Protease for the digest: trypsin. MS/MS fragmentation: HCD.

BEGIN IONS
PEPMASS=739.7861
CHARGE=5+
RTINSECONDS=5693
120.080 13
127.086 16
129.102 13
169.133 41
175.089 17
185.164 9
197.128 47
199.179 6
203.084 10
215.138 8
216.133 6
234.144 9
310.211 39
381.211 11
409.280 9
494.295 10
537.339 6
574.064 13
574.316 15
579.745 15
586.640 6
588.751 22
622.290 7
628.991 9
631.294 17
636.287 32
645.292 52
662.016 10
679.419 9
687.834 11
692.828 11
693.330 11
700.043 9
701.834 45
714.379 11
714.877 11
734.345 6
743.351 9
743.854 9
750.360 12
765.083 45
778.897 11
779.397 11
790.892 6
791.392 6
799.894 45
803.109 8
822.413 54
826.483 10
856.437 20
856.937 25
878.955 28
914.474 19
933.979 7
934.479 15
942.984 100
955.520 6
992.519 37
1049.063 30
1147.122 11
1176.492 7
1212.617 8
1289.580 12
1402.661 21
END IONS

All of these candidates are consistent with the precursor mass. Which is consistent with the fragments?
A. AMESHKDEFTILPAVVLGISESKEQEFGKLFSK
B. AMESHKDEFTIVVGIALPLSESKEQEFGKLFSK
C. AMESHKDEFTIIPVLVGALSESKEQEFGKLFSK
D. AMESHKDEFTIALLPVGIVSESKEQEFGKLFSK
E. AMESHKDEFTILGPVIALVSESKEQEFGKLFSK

AMESHKDEFTIIPVLVGALSESKEQEFGKLFSK (C). Looking at matched b and y ions, we get 21 for A, 16 for B, 29 for C, 15 for D and 19 for E.

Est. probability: 99%
Assigned peaks:
- 120.08: imm(F)
- 129.10: y1-H2O+
- 169.13: internal-PV-CO
- 175.09: a2+
- 197.13: internal-PV
- 203.08: b2+
- 215.14: internal-TI
- 216.13: y2-H2O+
- 234.14: y2+
- 310.21: internal-IPV
- 381.21: y3+
- 409.28: internal-PVLV
- 494.30: y4+
- 537.34: internal-PVLVGA
- 579.75: b10-H2O++
- 588.75: b10++
- 628.99: y17+++
- 636.29: b11-H2O++
- 645.29: b11++
- 662.02: y18+++
- 692.83: b12-H2O++
- 693.33: b12-H2O++ M+1
- 701.83: b12++
- 714.38: y12++
- 714.88: y12++ M+1
- 750.36: b13++
- 765.08: y21+++
- 778.90: y13++
- 779.40: y13++ M+1
- 790.89: b14-H2O++
- 791.39: b14-H2O++ M+1
- 799.89: b14++
- 822.41: y14++
- 826.48: y7+
- 856.44: b15++
- 856.94: b15++ M+1
- 878.96: y15++
- 914.47: y16++
- 933.98: y17-H2O++
- 934.48: b17++
- 942.98: y17++
- 955.52: y8+
- 992.52: y18++
- 1049.06: y19++
- 1147.12: y21++
- 1176.49: b10+
- 1212.62: y10+
- 1289.58: b11+
- 1402.66: b12+